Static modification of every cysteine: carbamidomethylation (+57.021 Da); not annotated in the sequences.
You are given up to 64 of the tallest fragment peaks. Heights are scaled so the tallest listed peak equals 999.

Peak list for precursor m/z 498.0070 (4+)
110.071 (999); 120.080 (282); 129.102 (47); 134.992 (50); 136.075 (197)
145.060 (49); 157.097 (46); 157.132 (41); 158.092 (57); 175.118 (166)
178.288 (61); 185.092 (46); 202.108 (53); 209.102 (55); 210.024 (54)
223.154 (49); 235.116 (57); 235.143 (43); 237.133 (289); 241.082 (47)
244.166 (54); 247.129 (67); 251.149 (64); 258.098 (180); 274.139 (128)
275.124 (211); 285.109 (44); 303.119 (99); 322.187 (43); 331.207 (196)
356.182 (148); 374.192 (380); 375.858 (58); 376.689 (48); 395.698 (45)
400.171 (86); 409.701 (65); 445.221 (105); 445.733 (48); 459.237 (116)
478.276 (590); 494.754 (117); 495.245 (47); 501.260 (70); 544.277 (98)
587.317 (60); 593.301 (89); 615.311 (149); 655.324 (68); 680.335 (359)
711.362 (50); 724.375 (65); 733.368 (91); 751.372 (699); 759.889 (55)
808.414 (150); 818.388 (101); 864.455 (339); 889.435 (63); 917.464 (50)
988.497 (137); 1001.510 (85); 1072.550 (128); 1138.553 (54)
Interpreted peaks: 110.071 is imm(H) | 120.080 is imm(F) | 129.102 is internal GV-CO | 136.075 is imm(Y) | 157.097 is internal GV | 158.092 is y1-NH3 | 175.118 is y1 | 185.092 is internal PS | 209.102 is internal AH | 223.154 is internal HL-CO | 237.133 is b2 | 247.129 is internal HH-CO | 251.149 is internal HL | 275.124 is internal HH | 322.187 is internal AHL | 331.207 is y3 | 356.182 is b3-H2O | 374.192 is b3 | 375.858 is b10+++ | 409.701 is b7++ | 459.237 is b8++ | 478.276 is y4 | 494.754 is b9++ | 501.260 is y9++ | 544.277 is internal PPSYV | 593.301 is y5 | 615.311 is internal PPSYVA | 655.324 is b6 | 680.335 is y6 | 711.362 is y13++ | 733.368 is y7-H2O | 751.372 is y7 | 759.889 is y14++ | 808.414 is y15++ | 818.388 is b7 | 864.455 is y8 | 917.464 is b8 | 988.497 is b9 | 1001.510 is y9 | 1072.550 is y10
Top hit: VHHPPSYVAHLASDFGVR
Confidence: 99%
Elemental formula: C91H133N27O24
Theoretical neutral mass: 1988.0017 Da
Precursor error: -1.4 ppm
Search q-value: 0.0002
Protein: Plasminogen activator inhibitor 1 (SERPINE1, P05121)
Residues: 24-41
Precursor neutral mass: 1987.999 Da

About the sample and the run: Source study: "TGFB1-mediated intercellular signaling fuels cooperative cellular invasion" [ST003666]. The specimen is from Homo sapiens. Recorded for this sample: material: conditioned medium; strain: follower subpopulation. Proteins were digested with trypsin. The measurements used Thermo Orbitrap Fusion Lumos Tribrid as the mass spectrometer and HCD for fragmentation.